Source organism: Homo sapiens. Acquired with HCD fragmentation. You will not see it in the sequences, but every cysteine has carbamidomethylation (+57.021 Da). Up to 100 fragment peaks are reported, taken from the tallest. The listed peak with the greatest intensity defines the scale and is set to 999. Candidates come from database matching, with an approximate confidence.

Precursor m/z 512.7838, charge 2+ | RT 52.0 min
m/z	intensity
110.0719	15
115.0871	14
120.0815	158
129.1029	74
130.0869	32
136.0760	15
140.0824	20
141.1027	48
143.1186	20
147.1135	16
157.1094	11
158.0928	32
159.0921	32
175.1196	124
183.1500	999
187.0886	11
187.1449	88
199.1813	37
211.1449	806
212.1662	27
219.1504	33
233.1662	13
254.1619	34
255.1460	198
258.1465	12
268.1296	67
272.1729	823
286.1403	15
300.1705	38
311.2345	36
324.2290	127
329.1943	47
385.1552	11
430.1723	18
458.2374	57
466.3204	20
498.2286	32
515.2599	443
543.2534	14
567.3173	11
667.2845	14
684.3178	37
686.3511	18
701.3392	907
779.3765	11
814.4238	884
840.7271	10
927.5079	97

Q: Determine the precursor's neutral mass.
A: Take the m/z, subtract 1.00728, multiply what remains by 2, and you get 1023.553 Da.

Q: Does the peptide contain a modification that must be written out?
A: No modification to report.

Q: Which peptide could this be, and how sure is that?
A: PIIWGGEPR, 99%

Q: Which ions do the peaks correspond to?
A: 175.1196 -> y(1); 272.1729 -> y(2); 458.2374 -> y(4); 515.2599 -> y(5); 701.3392 -> y(6); 814.4238 -> y(7); 927.5079 -> y(8); 211.1449 -> b(2); 324.2290 -> b(3); 157.1094 -> y(1)-H2O; 158.0928 -> y(1)-NH3; 254.1619 -> y(2)-H2O; 255.1460 -> y(2)-NH3; 498.2286 -> y(5)-NH3; 684.3178 -> y(6)-NH3; 183.1500 -> a(2); 300.1705 -> internal IW; 430.1723 -> internal WGGE; 159.0921 -> imm(W)

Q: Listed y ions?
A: y1, y2, y4, y5, y6, y7 and y8.